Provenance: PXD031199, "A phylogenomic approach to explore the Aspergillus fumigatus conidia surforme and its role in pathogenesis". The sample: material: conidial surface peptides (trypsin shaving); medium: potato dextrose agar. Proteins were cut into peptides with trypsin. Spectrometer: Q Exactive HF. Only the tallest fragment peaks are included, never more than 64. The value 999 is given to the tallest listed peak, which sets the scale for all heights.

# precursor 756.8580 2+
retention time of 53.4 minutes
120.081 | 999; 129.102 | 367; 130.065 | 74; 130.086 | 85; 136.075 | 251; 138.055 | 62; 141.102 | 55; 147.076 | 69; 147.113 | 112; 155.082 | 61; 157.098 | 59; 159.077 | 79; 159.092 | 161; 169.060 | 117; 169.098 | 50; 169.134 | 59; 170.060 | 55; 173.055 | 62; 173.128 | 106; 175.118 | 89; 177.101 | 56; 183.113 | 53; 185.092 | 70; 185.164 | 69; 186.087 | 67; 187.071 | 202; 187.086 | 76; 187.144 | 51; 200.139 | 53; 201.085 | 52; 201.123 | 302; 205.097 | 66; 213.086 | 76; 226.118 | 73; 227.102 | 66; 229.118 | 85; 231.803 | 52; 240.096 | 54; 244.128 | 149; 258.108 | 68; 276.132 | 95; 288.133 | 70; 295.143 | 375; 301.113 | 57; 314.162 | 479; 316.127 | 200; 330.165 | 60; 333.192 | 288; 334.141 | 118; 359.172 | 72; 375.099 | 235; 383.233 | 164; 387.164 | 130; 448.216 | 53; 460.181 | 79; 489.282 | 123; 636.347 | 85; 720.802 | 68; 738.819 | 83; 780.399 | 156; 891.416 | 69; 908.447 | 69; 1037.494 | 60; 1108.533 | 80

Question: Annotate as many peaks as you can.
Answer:
y1	147.11
y2	333.19
y4	489.28
y5	636.35
y7	780.40
y8	908.45
y9	1037.49
y10	1108.53
b2	187.07
b3	334.14
y1-H2O	129.10
y1-NH3	130.09
b2-H2O	169.06
b3-H2O	316.13
b4-H2O	387.16
a2	159.08
internal GFA	276.13
immonium F	120.08
immonium W	159.09

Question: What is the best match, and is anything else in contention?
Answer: EGFAAEQGSFGVWK (near certain)

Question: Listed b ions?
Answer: b2 and b3.

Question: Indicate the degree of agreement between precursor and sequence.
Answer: The calculated m/z comes out at 756.8595, for an error of -2.0 ppm.

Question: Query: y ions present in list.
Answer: y1, y2, y4, y5, y7, y8, y9 and y10.